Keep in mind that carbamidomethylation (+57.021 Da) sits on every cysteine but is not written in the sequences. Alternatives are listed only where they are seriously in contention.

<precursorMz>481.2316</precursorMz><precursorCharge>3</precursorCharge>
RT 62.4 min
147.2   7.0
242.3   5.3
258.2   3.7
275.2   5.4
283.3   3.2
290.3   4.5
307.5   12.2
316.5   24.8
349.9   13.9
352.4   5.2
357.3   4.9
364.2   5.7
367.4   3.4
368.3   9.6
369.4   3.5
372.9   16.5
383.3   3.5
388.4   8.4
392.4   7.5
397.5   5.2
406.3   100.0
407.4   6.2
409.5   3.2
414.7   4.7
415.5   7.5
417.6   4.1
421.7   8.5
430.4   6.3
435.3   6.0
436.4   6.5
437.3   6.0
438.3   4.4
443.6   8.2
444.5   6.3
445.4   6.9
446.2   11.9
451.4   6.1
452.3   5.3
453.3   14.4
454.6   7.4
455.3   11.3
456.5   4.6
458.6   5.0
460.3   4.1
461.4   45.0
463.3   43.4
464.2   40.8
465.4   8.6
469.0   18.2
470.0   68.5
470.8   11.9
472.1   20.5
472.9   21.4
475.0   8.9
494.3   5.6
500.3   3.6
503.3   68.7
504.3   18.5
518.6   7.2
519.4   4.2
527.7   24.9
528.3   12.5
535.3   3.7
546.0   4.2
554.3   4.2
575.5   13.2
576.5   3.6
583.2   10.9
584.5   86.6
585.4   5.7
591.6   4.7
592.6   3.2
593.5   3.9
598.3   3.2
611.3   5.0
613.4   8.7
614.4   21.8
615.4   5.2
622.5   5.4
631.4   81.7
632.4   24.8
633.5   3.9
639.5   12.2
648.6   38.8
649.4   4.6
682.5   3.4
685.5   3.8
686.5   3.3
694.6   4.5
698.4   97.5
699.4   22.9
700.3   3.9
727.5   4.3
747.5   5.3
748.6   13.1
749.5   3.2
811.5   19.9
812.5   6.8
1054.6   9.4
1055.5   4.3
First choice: unknown
Precursor neutral mass: 1440.673 Da

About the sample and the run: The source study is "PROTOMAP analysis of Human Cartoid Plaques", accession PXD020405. The sample is from Homo sapiens. Sample details: material: carotid atherosclerotic plaque tissue; clinical group: carotid atherosclerosis; method: SDS-PAGE in-gel tryptic digest, label-free LC-MS/MS; fraction: gel band 10. Digestion was done with trypsin. The experiment used CID for fragmentation. Fragment m/z values are accurate only to about 0.5.